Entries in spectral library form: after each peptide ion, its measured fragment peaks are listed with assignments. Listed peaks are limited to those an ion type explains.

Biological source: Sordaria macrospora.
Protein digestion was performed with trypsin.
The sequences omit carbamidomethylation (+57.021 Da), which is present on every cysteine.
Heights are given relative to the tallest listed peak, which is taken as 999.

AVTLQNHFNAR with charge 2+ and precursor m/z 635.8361
101.070	82	imm. Q
110.071	33	imm. H
143.118	612	a2
171.112	459	b2
175.119	159	y1
183.113	15	int. VT-H2O
187.144	248	int. TL-CO
197.127	24	int. TL-H2O
201.122	13	int. VT
215.138	109	int. TL
242.150	17	int. LQ
243.108	27	int. QN
246.155	70	y2
254.150	301	b3-H2O
272.160	489	b3
322.667	26	y5 2+
343.198	35	int. TLQ
357.248	19	a4
360.198	186	y3
367.234	155	b4-H2O
385.244	34	b4
435.203	219	y7-NH3 2+
443.716	45	y7 2+
500.259	245	y8 2+
507.267	336	y4
541.775	33	y9-H2O 2+
542.266	120	y9-NH3 2+
550.783	610	y9 2+
600.314	80	y10 2+
627.317	150	parent-NH3 2+
644.325	480	y5
741.343	114	y6-NH3
758.366	815	y6
869.400	213	y7-NH3
886.428	999	y7
999.513	303	y8
1083.529	100	y9-NH3
1100.559	574	y9
Match confidence: 0.99

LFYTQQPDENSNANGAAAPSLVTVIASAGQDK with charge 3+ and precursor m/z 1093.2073
233.165	35	a2
243.109	21	int. ANG
261.160	69	b2
262.140	17	y2
265.119	17	int. YT
280.165	35	int. PSL-H2O
298.176	45	int. PSL
358.173	31	int. TQQ
393.175	21	int. YTQ
397.244	53	int. PSLV
424.222	47	b3
447.219	55	y4
498.288	19	int. PSLVT
507.258	17	b4-H2O
518.256	46	y5
521.234	21	int. YTQQ
525.269	39	b4
597.358	20	int. PSLVTV
605.289	127	y6
635.324	23	b5-H2O
653.331	53	b5
657.247	17	int. PDENSN
676.326	155	y7
781.384	173	b6
789.410	200	y8
888.481	82	y9
989.523	252	y10
1088.594	173	y11
1201.683	26	y12
1236.547	16	b10
1288.713	31	y13
1367.749	22	y14-H2O
1368.720	22	y14-NH3
1385.764	999	y14
1456.803	170	y15
1508.646	17	b13
1527.833	141	y16
1662.693	35	b15-NH3
1679.726	100	b15
Match confidence: 0.99

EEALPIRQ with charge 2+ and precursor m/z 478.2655
70.065	137	imm. P
84.045	50	imm. E-H2O
86.097	625	imm. L/I
102.056	84	a1
173.093	48	int. EA-CO
201.088	25	int. EA
231.098	102	a2
241.084	88	b2-H2O
257.162	85	y4 2+
259.094	106	b2
286.153	33	y2-NH3
303.178	33	y2
312.120	133	b3-H2O
330.131	102	b3
367.246	59	int. PIR
416.264	37	y3
496.291	53	y4-NH3
513.317	999	y4
626.400	87	y5
697.438	173	y6
Match confidence: 0.99

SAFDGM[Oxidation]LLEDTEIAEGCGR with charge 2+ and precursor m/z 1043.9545
159.076	25	b2
175.118	23	y1
205.063	50	int. GM[Oxidation]
232.140	66	y2
261.124	20	int. M[Oxidation]L
263.102	19	int. FD
306.144	19	b3
318.145	32	int. GM[Oxidation]L
320.091	58	int. DGM[Oxidation]
392.170	37	y3
431.232	20	int. GM[Oxidation]LL
433.172	38	int. DGM[Oxidation]L
449.193	405	y4
460.178	19	b5-H2O
561.224	29	b6-CH4SO
578.234	244	y5
607.212	198	b6-H2O
625.222	47	b6
649.269	601	y6
674.311	60	b7-CH4SO
710.318	17	a7
720.299	94	b7-H2O
738.309	79	b7
762.358	276	y7
833.381	33	b8-H2O
851.391	34	b8
891.388	133	y8
992.445	319	y9
1089.459	41	y10-H2O
1107.473	567	y10
1218.496	162	y11-H2O
1236.516	999	y11
1332.579	32	y12-NH3
1349.603	767	y12
1462.679	294	y13
Match confidence: 0.99